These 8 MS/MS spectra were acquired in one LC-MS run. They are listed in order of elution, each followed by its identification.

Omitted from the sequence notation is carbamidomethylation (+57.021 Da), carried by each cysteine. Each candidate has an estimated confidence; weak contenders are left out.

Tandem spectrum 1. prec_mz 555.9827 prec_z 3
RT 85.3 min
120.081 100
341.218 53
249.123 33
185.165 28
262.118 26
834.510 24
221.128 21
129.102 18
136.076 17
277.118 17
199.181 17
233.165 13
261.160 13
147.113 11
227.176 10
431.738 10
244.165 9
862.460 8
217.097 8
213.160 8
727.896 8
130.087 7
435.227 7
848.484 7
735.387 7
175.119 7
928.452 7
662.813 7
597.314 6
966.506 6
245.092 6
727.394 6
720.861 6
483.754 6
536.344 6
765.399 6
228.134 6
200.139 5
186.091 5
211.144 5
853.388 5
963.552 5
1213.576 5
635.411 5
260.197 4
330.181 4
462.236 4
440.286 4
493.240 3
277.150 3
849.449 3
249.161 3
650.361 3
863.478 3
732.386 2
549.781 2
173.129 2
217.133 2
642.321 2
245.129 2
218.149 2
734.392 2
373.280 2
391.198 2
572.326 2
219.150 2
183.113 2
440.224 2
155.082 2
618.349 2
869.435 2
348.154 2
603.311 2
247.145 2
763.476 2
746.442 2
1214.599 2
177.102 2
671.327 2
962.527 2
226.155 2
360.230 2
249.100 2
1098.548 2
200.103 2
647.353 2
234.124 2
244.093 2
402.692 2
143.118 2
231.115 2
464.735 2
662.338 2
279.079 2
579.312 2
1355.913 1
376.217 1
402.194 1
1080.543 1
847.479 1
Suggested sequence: LVFLINPHGIQSEAK
Assignment confidence: near certain
Labelled peaks: {"immonium F": 120.08, "y1-H2O": 129.10, "y1-NH3": 130.09, "y1": 147.11, "a2": 185.17, "y2-H2O": 200.14, "b2": 213.16, "y2": 218.15, "int LIN": 341.22, "b3": 360.23, "y8²⁺": 435.23, "y9²⁺": 483.75, "y11²⁺": 597.31, "y13²⁺": 727.39, "y13²⁺ iso1": 727.90, "y7": 732.39, "y9": 966.51, "y10": 1080.54}
Likely also present: FEAQVYILK (2+, m/z 555.81): y2 260.20, b2 277.12, b3 348.15, y3 373.28, y4 536.34, y5 635.41, y6 763.48, y7 834.51, y8 963.55

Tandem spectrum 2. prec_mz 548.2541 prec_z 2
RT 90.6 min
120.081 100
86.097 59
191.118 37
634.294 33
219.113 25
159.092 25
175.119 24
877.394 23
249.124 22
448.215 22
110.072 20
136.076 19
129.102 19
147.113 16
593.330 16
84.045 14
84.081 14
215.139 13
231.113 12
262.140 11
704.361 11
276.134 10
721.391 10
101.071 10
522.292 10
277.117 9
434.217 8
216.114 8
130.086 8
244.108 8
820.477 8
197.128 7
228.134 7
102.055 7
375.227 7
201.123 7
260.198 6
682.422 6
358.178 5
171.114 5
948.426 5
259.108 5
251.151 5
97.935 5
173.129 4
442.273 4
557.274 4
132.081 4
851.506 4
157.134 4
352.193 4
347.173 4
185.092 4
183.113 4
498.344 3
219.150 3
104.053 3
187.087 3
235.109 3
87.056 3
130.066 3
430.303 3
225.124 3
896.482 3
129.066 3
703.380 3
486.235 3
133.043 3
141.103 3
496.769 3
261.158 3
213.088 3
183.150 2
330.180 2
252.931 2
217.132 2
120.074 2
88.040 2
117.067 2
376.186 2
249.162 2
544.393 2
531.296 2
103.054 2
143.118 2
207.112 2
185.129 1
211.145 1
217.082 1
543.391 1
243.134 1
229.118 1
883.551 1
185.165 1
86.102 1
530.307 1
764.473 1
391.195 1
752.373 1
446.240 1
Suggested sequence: FAGWWGTDR
Assignment confidence: near certain
Labelled peaks: {"immonium D": 88.04, "immonium F": 120.08, "immonium W": 159.09, "y1": 175.12, "a2": 191.12, "b2": 219.11, "b3": 276.13, "y3": 391.20, "y4": 448.22, "y5": 634.29, "y7": 877.39, "y8": 948.43}

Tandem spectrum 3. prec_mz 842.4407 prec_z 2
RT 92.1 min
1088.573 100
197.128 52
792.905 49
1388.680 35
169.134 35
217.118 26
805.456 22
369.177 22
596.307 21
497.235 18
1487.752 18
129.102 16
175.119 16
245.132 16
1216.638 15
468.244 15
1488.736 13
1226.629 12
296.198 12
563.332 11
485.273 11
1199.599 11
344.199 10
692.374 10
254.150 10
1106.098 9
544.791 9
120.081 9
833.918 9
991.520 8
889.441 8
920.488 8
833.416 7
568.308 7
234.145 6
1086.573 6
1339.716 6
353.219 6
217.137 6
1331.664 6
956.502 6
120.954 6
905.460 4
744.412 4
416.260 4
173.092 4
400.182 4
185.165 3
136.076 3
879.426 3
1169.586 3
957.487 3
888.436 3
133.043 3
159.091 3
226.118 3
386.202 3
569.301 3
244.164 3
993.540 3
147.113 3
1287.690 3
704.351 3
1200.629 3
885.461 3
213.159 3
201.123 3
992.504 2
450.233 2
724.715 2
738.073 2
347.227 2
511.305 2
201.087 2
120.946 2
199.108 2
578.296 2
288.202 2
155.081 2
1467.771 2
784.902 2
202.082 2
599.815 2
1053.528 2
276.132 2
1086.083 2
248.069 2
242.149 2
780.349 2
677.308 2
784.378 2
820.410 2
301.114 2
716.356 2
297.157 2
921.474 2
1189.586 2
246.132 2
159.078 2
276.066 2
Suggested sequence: VPVGDQPADIEFQIR
Assignment confidence: near certain
Labelled peaks: {"immonium F": 120.08, "a2": 169.13, "y1": 175.12, "b2": 197.13, "int QP": 226.12, "int QI": 242.15, "int PVG": 254.15, "int FQ": 276.13, "y2": 288.20, "b3": 296.20, "int QPA": 297.16, "int GDQ": 301.11, "b4": 353.22, "int PVGD": 369.18, "int VGDQ": 400.18, "y3": 416.26, "b5-H2O": 450.23, "b5": 468.24, "int PVGDQ": 497.24, "y9²⁺": 544.79, "y4": 563.33, "a6": 568.31, "b6-H2O": 578.30, "b6": 596.31, "y10-H2O²⁺": 599.82, "y5": 692.37, "y14²⁺": 792.91, "y6": 805.46, "prec-NH3²⁺": 833.92, "b9": 879.43, "y7": 920.49, "y8": 991.52, "b10": 992.50, "y9": 1088.57, "y10-NH3": 1199.60, "y10": 1216.64, "y11": 1331.66, "y12": 1388.68, "y13": 1487.75}
Likely also present: MLVIGGGVAGLSAMAHAK (2+, m/z 841.96): y1 147.11, b2 245.13, b3 344.20, y9 885.46, y10 956.50, y14 1226.63, y15 1339.72

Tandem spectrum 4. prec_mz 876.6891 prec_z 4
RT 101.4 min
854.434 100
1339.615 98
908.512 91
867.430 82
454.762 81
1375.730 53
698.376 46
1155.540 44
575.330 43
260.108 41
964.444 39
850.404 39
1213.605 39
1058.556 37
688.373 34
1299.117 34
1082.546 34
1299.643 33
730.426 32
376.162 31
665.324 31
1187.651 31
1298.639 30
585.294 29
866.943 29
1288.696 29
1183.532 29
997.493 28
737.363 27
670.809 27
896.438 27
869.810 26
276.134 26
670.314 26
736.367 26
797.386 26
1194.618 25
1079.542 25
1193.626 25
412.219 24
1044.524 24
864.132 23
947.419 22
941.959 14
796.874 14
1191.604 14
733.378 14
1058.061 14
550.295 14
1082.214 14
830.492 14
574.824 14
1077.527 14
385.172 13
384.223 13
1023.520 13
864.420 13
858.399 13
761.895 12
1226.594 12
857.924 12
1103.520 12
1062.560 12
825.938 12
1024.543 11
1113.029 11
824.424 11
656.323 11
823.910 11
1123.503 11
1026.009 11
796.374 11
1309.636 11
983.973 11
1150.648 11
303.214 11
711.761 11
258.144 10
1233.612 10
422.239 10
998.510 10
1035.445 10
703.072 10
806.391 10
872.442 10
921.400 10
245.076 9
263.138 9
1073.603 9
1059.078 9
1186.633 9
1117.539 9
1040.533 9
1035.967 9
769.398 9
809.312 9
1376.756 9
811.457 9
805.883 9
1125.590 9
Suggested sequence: CVLGAQHPEMPPVVTHNVLNDATDPILCHIR
Assignment confidence: very likely
Labelled peaks: {"b2": 260.11, "int ATDP": 385.17, "y7²⁺": 454.76, "y4": 585.29, "b18³⁺": 656.32, "y5": 698.38, "y13²⁺": 769.40, "y6": 811.46, "y15-H2O²⁺": 866.94, "y15-NH3²⁺": 867.43, "prec-NH3⁴⁺": 872.44, "y7": 908.51, "b18²⁺": 983.97, "y8": 1023.52, "b19²⁺": 1040.53, "y18²⁺": 1044.52, "y29³⁺": 1082.21, "y29³⁺ iso1": 1082.55, "b10": 1123.50, "b24²⁺": 1298.64}

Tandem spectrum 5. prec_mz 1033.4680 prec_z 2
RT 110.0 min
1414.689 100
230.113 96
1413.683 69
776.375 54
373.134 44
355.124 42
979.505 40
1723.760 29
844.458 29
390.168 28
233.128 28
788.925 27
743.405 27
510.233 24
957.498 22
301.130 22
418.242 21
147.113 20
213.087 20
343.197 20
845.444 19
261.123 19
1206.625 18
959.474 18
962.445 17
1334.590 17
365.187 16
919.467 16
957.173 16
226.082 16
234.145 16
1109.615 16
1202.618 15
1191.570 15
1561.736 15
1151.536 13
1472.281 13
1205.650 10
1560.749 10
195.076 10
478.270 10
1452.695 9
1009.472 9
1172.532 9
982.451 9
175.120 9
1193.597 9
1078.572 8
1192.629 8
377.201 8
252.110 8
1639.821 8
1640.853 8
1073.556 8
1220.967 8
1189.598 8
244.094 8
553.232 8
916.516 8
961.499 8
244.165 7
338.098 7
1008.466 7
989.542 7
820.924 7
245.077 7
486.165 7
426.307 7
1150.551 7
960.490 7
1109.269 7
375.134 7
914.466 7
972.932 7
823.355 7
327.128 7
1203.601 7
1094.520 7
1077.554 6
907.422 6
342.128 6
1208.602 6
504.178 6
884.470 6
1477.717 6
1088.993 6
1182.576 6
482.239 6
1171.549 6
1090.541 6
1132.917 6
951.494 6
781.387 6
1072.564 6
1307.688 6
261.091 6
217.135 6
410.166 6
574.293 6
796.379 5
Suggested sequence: TQLPYEYYTMPFCQPK
Assignment confidence: very likely
Labelled peaks: {"y1": 147.11, "b2-NH3": 213.09, "b2": 230.11, "y2": 244.17, "b3": 343.20, "y6": 776.38, "y7": 907.42, "y8": 1008.47, "y8 iso1": 1009.47, "y10": 1334.59, "y13": 1723.76}

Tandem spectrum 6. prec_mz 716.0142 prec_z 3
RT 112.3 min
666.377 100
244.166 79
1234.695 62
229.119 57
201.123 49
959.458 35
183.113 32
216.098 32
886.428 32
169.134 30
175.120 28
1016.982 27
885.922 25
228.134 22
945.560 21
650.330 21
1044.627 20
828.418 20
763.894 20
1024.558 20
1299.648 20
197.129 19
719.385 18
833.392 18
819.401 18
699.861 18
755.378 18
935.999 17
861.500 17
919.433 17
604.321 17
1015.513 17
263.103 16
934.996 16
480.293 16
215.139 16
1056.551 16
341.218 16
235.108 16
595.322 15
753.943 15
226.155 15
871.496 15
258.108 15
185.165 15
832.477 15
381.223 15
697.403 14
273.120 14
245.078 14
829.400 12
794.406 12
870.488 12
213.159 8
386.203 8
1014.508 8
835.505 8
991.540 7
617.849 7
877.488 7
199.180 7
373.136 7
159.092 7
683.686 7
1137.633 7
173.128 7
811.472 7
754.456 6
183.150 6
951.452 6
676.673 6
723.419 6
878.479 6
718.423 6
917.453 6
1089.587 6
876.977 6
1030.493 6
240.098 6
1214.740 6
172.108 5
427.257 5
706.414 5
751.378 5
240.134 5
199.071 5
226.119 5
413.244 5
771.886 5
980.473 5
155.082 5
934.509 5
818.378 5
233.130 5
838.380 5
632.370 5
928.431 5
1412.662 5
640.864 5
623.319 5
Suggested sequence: LDFDEQVNEWFKDVHPK
Assignment confidence: near certain
Labelled peaks: {"immonium W": 159.09, "a2": 201.12, "y2-H2O": 226.16, "b2": 229.12, "y2": 244.17, "int DEQ": 373.14, "y3": 381.22, "y4": 480.29, "y5": 595.32, "y10²⁺": 650.33, "y11²⁺": 699.86, "y6": 723.42, "y12-NH3²⁺": 755.38, "y12²⁺": 763.89, "y13-H2O²⁺": 819.40, "y13²⁺": 828.42, "y7": 870.49, "y14²⁺": 885.92, "y14²⁺ iso1": 886.43, "y15²⁺": 959.46, "y16²⁺": 1016.98, "y8": 1056.55, "y10": 1299.65}

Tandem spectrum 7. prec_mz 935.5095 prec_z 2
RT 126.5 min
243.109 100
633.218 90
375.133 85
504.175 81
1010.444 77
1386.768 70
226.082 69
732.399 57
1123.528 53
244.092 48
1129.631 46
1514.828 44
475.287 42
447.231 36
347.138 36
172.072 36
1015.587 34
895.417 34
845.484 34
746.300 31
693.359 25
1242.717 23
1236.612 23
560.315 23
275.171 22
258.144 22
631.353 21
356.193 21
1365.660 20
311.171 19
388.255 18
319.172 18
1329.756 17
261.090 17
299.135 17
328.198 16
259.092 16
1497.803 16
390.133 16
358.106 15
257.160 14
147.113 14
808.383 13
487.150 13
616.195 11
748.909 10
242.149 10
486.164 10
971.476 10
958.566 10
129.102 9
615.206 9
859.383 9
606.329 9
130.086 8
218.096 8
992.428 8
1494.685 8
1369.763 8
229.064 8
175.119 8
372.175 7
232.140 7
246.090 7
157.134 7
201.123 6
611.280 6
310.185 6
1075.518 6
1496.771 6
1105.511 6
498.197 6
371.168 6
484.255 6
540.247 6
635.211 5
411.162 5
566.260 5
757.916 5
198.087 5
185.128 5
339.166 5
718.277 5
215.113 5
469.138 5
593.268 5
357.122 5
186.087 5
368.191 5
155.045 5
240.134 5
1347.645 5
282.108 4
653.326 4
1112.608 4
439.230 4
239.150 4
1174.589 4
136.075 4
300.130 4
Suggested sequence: GNAIQGSLNGLITAIQSGR
Assignment confidence: near certain
Labelled peaks: {"b2-NH3": 155.05, "int AI-CO": 157.13, "b2": 172.07, "y1": 175.12, "int AI": 185.13, "int NA": 186.09, "int SL": 201.12, "a3": 215.11, "b3-NH3": 226.08, "y2": 232.14, "int GSL-H2O": 240.13, "int IQ": 242.15, "b3": 243.11, "int GSL": 258.14, "y3": 319.17, "a4": 328.20, "b4-NH3": 339.17, "b4": 356.19, "y4": 447.23, "b5": 484.26, "y5": 560.32, "b7-NH3": 611.28, "y6": 631.35, "y7": 732.40, "y15-H2O²⁺": 748.91, "y15²⁺": 757.92, "y8": 845.48, "y9": 958.57, "y10": 1015.59, "y11-NH3": 1112.61, "y11": 1129.63, "y12": 1242.72, "y13": 1329.76, "y14": 1386.77, "y15-NH3": 1497.80, "y15": 1514.83}

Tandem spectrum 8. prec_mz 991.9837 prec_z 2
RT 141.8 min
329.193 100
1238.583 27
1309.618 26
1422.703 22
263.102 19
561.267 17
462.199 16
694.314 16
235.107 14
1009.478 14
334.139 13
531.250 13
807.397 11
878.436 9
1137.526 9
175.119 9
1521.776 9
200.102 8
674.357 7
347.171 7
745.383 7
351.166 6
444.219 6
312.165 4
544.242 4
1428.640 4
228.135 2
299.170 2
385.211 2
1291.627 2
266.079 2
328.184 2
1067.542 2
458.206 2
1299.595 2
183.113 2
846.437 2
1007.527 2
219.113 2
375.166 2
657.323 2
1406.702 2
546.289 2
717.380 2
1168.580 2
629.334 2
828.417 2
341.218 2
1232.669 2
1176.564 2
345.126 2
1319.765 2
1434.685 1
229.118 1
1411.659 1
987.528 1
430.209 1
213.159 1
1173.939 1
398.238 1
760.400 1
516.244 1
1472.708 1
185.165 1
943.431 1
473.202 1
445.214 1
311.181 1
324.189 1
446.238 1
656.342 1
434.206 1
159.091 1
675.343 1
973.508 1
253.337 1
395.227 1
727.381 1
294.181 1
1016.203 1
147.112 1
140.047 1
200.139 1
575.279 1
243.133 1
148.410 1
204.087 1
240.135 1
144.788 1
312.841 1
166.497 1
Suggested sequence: DFAQVLATQMALYSDPGR
Assignment confidence: near certain
Labelled peaks: {"y1": 175.12, "int VL-CO": 185.17, "int AQ": 200.10, "int QV-CO": 200.14, "int VL": 213.16, "int FA": 219.11, "int QV": 228.14, "a2": 235.11, "b2": 263.10, "int AQV": 299.17, "y3-H2O": 311.18, "y3-NH3": 312.17, "y3": 329.19, "b3": 334.14, "int QVL": 341.22, "int FAQ": 347.17, "a4": 434.21, "y4": 444.22, "int FAQV": 446.24, "b4": 462.20, "y5": 531.25, "b5-NH3": 544.24, "b5": 561.27, "b6-H2O": 656.34, "b6-NH3": 657.32, "b6": 674.36, "y6": 694.31, "b7-H2O": 727.38, "b7": 745.38, "y7": 807.40, "b8-H2O": 828.42, "b8": 846.44, "y8": 878.44, "y9": 1009.48, "y10": 1137.53, "b11": 1176.56, "y11": 1238.58, "y12": 1309.62, "y13": 1422.70, "y14": 1521.78}

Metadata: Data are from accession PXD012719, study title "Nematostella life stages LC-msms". Sample origin: Nematostella vectensis. The protein sample was treated with trypsin for digestion. The instrument was Q Exactive, and the fragmentation method was HCD.